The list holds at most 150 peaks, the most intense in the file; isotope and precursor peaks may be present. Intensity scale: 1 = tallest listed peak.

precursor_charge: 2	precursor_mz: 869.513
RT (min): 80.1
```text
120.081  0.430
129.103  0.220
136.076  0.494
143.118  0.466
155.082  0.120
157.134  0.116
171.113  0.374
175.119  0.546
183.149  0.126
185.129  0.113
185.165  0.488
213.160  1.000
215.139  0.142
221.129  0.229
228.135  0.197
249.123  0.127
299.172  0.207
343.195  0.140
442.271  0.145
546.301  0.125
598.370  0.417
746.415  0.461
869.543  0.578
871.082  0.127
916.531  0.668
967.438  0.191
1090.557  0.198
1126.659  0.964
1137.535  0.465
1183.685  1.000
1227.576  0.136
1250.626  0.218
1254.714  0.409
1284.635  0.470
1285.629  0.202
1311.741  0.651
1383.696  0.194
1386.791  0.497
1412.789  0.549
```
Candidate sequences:
1. VLITGAGPIGIVTAQTAR (prob. 99%)
Modifications: none
Monoisotopic mass: 1737.0149 Da
Backbone bonds with an ion: 10 of 17
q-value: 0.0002
Residues whose order the peaks leave open: V1-L2, P8-I9, G10-I11, V12-T13, A14-A17
Labelled peaks: 143.118 internal IG-CO, 155.082 internal GP, 171.113 internal IG, 175.119 y1, 185.165 a2, 213.160 b2, 215.139 internal IT, 343.195 internal ITGA, 546.301 y5, 746.415 y7, 916.531 y9, 1126.659 y11, 1183.685 y12, 1254.714 y13, 1311.741 y14, 1412.789 y15

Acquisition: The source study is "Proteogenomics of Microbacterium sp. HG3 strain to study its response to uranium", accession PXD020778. The sample was obtained from Microbacterium sp. Conditions of this sample: strain: HG3. The proteins underwent trypsin digestion. Data were collected on Q Exactive HF.